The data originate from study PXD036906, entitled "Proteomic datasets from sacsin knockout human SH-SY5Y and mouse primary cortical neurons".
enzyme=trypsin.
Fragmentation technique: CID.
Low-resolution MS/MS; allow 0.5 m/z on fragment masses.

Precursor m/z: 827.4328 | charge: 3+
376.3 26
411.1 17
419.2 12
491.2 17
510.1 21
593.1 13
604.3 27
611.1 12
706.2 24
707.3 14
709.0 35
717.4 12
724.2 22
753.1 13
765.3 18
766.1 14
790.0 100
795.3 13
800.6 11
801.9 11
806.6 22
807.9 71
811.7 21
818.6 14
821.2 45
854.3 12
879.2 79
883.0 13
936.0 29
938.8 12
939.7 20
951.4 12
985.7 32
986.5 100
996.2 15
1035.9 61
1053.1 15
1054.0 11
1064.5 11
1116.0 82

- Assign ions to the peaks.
  y(1) at 376.3 | y(2) at 491.2 | y(3) at 604.3 | y(4) at 717.4 | y(10)++ at 709.0 | y(11)++ at 765.3 | y(13)++ at 879.2 | y(15)++ at 985.7 | y(16)++ at 1035.9 | y(17)++ at 1116.0 | y(18)+++ at 790.0 | b(3) at 411.1 | b(4) at 510.1 | b(5) at 611.1 | b(6) at 724.2 | b(8) at 951.4 | b(9) at 1064.5 | b(16)++ at 938.8 | b(18)++ at 1053.1 | b(5)-H2O at 593.1 | b(6)-H2O at 706.2 | a(7) at 795.3 | b(6)-H2O isotope at 707.3

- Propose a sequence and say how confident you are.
  #1 [+42.0106]-AHC[+57.0215]VTLVQLSVSC[+57.0215]EHLIDK[+229.1629] (0.99)